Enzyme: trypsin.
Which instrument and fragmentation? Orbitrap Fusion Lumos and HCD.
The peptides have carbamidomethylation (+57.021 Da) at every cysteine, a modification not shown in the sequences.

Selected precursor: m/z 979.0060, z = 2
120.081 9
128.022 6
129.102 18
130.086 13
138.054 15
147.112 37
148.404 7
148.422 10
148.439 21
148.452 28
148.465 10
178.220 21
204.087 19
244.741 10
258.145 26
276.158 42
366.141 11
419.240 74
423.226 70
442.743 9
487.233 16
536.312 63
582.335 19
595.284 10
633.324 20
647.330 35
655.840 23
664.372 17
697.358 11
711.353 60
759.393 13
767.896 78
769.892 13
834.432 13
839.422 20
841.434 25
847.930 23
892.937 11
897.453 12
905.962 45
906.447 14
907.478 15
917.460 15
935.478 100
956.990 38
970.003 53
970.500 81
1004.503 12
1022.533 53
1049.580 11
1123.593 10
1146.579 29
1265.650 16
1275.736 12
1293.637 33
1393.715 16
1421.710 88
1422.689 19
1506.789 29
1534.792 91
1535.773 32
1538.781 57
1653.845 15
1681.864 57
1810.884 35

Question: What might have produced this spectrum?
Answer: YVRPGGGFTPNFQLFEK, confident

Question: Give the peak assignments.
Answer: 147.11 -> y1+, 276.16 -> y2+, 423.23 -> y3+, 536.31 -> y4+, 664.37 -> y5+, 1022.53 -> y8+, 1123.59 -> y9+, 1538.78 -> y14+, 769.89 -> y14++, 847.93 -> y15++, 419.24 -> b3+, 834.43 -> b8+, 935.48 -> b9+, 1146.58 -> b11+, 1293.64 -> b12+, 647.33 -> b12++, 1421.71 -> b13+, 711.35 -> b13++, 1534.79 -> b14+, 767.90 -> b14++, 1681.86 -> b15+, 841.43 -> b15++, 1810.88 -> b16+, 905.96 -> b16++, 129.10 -> y1-H2O+, 130.09 -> y1-NH3+, 258.15 -> y2-H2O+, 907.48 -> y7-H2O+, 655.84 -> y11-NH3++, 839.42 -> y15-NH3++, 917.46 -> b9-H2O+, 759.39 -> b14-NH3++, 897.45 -> b16-NH3++, 1265.65 -> a12+, 1393.72 -> a13+, 1506.79 -> a14+, 970.00 -> precursor-H2O++, 970.50 -> precursor-NH3++, 487.23 -> internal-PNFQ, 120.08 -> F immonium

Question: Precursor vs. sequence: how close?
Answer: Referenced to the computed m/z of 979.0020, the error is +4.1 ppm.

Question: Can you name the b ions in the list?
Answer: b3, b8, b9, b11, b12, b13, b14, b15 and b16.

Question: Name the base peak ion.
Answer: Peak at m/z 935.478, assigned b9+: the first 9 residues (YVRPGGGFT), charge 1+.

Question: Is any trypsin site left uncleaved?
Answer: No, none.